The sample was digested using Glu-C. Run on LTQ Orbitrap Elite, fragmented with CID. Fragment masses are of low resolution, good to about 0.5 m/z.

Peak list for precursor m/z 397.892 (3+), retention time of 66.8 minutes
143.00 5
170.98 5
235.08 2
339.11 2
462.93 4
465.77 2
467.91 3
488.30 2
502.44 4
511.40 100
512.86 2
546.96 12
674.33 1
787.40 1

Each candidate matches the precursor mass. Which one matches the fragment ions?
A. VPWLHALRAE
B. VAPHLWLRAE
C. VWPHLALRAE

VAPHLWLRAE, candidate B. Counting the matched b and y ions gives 2 for A, 7 for B and 2 for C.

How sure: 0.99
Assignments:
y4 488.30
y5 +W 674.33
y6 +L 787.40
y7(2+) +H 462.93
y8(2+) +P 511.40
y9(2+) +A 546.96
b2 +VA 170.98
y8-H2O(2+) 502.44
a2 143.00